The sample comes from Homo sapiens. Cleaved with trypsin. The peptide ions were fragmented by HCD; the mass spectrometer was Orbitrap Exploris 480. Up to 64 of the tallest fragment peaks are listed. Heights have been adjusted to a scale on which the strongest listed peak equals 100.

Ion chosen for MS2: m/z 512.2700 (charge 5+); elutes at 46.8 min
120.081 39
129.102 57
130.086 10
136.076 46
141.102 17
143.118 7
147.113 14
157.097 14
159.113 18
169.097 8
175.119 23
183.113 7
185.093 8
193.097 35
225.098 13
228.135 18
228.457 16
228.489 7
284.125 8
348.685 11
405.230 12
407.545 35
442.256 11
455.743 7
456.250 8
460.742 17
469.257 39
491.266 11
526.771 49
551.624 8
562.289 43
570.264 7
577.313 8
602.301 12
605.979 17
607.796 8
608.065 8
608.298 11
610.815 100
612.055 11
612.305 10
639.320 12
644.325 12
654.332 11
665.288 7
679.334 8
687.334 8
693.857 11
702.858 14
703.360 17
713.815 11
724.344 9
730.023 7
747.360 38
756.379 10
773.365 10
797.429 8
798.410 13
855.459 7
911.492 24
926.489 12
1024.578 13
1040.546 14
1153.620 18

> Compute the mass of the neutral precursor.
2556.314 Da, which is the difference m/z − 1.00728 multiplied by 5.

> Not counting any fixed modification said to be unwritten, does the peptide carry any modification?
No modifications to list.

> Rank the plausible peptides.
- INAVERDLLEPSPADQLGNGHRR [very high, 99%]

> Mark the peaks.
y1 +R 175.119; y6 2+ 348.685; y7 2+ +L 405.230; y8 2+ +Q 469.257; y9 2+ +D 526.771; y10 2+ +A 562.289; y11 2+ +P 610.815; y11 3+ 407.545; y12 2+ +S 654.332; y13 2+ +P 702.858; b2 +IN 228.135; b7 798.410; b8 +L 911.492; b8 2+ 456.250; b9 +L 1024.578; b10 +E 1153.620; b10 2+ 577.313; y6-NH3 679.334; y8-NH3 2+ 460.742; y11-NH3 2+ 602.301; y13-H2O 2+ 693.857; internal-PA-CO 141.102; internal-PS-CO 157.097; internal-PA 169.097; internal-PS 185.093; internal-PAD 284.125; y13 2+ isotope 703.360

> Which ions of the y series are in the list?
y1, y6, y7, y8, y9, y10, y11, y12 and y13.

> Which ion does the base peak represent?
You are looking at y11 2+ at m/z 610.815, which corresponds to the last 11 residues (PADQLGNGHRR), charge 2+.

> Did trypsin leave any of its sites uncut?
Missed after R6 and R22; count 2.

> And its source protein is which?
Ankyrin repeat and LEM domain-containing protein 2 (ANKLE2, Q86XL3), residues 767 to 789.